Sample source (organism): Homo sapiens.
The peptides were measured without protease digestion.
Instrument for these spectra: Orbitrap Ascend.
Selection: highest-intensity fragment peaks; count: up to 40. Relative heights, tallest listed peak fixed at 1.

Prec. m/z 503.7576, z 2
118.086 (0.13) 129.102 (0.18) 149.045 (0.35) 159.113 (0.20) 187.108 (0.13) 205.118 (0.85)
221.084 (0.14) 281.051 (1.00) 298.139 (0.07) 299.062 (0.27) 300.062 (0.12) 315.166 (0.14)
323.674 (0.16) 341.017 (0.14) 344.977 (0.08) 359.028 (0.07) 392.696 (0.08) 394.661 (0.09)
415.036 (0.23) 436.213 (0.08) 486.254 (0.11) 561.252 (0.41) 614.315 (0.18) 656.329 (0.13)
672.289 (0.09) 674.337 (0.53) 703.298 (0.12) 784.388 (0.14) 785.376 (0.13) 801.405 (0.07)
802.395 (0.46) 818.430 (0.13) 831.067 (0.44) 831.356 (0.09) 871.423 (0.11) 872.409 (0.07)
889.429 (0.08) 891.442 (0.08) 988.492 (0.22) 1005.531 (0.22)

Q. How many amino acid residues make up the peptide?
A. Residue count: 9.

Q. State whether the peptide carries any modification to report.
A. The answer is no.

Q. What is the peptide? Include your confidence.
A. STKEDIQSV [almost certain, 99%]

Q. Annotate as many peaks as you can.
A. y1 = 118.086 | y2-H2O = 187.108 | y2 = 205.118 | y3-H2O = 315.166 | b7-H2O++ = 392.696 | b8-H2O++ = 436.213 | internal KEDI = 486.254 | b5 = 561.252 | b6-H2O = 656.329 | b6 = 674.337 | b7-H2O = 784.388 | b7-NH3 = 785.376 | y7-NH3 = 801.405 | b7 = 802.395 | y7 = 818.430 | b8-H2O = 871.423 | b8-NH3 = 872.409 | b8 = 889.429

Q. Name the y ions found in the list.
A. y1, y2 and y7.